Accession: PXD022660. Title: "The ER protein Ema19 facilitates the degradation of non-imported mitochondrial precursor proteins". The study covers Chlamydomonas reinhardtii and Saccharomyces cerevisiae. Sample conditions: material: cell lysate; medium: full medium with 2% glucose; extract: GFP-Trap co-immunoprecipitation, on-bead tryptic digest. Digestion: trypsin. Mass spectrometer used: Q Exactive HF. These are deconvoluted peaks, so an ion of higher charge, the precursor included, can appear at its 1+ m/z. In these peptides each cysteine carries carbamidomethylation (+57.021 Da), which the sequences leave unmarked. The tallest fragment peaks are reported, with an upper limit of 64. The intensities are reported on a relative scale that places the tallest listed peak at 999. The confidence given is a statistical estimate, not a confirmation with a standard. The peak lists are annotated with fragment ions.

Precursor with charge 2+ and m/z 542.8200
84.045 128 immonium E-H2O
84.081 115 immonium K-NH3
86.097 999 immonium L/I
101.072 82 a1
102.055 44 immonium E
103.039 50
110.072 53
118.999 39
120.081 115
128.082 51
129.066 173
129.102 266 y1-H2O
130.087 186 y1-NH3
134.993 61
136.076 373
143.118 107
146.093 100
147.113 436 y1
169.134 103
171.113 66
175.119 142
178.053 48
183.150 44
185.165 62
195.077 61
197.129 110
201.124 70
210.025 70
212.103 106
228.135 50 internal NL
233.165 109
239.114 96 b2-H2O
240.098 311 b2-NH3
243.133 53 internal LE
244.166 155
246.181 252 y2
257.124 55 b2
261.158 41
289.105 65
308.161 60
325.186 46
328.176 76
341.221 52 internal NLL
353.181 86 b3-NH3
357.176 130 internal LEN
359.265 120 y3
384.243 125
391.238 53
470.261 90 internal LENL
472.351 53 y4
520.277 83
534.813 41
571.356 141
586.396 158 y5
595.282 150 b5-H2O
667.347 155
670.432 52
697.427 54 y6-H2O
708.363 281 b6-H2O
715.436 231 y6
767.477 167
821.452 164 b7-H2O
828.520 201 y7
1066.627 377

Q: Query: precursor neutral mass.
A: Subtract 1.00728 from the m/z and multiply the result by 2: 1083.625 Da.

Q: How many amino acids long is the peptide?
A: Peptide length = 9 residues.

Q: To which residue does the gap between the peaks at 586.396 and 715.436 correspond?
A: gap=129.040; residue=glutamate (E); residue mass=129.043

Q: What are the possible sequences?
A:
1. QQLENLLVK - firm